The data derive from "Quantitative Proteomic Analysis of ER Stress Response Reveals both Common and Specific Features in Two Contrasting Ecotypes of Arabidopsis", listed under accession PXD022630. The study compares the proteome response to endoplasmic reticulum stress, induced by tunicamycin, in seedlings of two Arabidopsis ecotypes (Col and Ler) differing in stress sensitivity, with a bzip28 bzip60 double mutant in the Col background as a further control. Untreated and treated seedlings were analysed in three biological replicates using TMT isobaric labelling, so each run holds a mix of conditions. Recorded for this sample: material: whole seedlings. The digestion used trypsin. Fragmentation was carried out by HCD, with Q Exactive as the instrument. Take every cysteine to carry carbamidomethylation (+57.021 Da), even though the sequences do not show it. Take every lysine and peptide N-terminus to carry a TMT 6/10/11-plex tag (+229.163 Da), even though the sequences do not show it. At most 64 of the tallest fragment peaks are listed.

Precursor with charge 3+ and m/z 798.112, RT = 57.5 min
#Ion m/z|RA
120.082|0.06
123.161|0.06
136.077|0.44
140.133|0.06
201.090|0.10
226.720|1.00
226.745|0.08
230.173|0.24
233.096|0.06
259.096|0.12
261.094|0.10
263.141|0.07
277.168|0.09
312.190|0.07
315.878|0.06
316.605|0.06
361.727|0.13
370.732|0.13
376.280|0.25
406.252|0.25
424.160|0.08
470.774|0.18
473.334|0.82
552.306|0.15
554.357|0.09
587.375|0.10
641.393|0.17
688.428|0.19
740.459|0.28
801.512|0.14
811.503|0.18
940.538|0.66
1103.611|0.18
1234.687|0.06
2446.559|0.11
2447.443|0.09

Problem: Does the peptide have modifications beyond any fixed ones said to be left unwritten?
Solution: None to report.

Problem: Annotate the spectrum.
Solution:
473.334  y2
940.538  b8
136.077  imm Y
740.459  b6
376.280  y1
230.173  whole tag
688.428  y4
1103.611  b9
811.503  b7
641.393  b5
801.512  y5
259.096  internal EE
201.090  internal AE
261.094  internal ME
587.375  y3
554.357  b4
424.160  internal EYM
233.096  internal ME-28

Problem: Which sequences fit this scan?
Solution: GGPISVAEYMEEVLTNPK
Confidence: 0.99
Runners-up: none close

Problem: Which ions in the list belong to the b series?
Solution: b4, b5, b6, b7, b8 and b9.